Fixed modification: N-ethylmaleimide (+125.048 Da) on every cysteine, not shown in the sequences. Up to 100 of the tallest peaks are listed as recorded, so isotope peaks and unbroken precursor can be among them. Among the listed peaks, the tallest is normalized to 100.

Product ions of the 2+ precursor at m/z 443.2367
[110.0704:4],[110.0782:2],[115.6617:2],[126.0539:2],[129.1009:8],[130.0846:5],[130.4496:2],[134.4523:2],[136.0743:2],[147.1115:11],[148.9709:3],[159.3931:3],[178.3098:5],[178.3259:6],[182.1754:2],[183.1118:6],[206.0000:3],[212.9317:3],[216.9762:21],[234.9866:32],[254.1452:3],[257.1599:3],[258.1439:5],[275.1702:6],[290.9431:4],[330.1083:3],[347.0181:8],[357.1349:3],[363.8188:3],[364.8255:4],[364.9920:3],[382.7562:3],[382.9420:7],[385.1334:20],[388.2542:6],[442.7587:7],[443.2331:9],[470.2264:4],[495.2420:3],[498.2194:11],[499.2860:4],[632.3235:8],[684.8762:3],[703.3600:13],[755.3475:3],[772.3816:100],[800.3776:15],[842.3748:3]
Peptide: IS[Dehydrated]ADELQK (confidence 90%)
Elemental formula: C38H64N10O14 | Monoisotopic mass: 884.4603 Da | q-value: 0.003 | Measured neutral mass: 884.459 Da | Order not fixed by the main ion series: D4-E5
Fragment matches:
m/z 129.1009: y1-H2O
m/z 130.0846: y1-NH3
m/z 147.1115: y1
m/z 183.1118: b2
m/z 257.1599: y2-H2O
m/z 258.1439: y2-NH3
m/z 275.1702: y2
m/z 385.1334: internal-S[Dehydrated]ADE
m/z 388.2542: y3
m/z 443.2331: p(2+)
m/z 470.2264: a5
m/z 498.2194: b5
m/z 499.2860: y4-H2O
m/z 632.3235: y5
m/z 703.3600: y6
m/z 755.3475: y7-NH3
m/z 772.3816: y7

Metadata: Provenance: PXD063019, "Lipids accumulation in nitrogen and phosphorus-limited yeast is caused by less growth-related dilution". Species listed for the study: Yarrowia lipolytica and Rhodotorula toruloides. Experimental condition: strain: IFO0880; material: cells; method: label-free data-dependent acquisition, Orbitrap Fusion Lumos. Protease for the digest: trypsin. The experiment used HCD for fragmentation.